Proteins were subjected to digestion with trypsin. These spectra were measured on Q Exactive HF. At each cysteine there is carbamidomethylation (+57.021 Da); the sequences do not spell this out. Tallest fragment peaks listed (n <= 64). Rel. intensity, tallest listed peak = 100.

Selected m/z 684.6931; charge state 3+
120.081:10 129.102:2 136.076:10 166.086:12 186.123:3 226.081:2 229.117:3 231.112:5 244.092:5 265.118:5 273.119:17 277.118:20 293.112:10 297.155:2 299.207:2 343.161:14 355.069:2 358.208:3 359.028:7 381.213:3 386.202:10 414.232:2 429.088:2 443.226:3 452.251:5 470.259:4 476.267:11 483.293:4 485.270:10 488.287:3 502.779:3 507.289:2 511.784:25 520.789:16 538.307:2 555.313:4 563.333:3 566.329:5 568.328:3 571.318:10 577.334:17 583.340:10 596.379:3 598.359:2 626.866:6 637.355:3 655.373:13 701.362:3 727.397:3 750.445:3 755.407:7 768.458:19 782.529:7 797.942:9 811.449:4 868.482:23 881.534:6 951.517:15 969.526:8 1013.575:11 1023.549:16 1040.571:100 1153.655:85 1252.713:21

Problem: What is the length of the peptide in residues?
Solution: 19 amino acid residues.

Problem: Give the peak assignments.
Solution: F immonium 120.081; Y immonium 136.076; y1 166.086; GK internal 186.123; EN-H2O internal 226.081; VE internal 229.117; EN internal 244.092; YE-CO internal 265.118; b3 273.119; y2-H2O 277.118; YE internal 293.112; IGK internal 299.207; VEN internal 343.161; a4 358.208; b4 386.202; b5 443.226; PSITA internal 470.259; b10-H2O++ 476.267; b10++ 485.270; b11-H2O++ 511.784; b11++ 520.789; b12-H2O++ 568.328; b6 571.318; b12++ 577.334; PSITAL internal 583.340; b13++ 626.866; b8 755.407; b16++ 797.942; b9 868.482; b10-H2O 951.517; b10 969.526; b11-NH3 1023.549; b11 1040.571; b12 1153.655; b13 1252.713

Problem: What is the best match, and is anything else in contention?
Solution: SGQIGKPSITALVENVYEF
How sure: 99%

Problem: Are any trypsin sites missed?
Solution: There are none.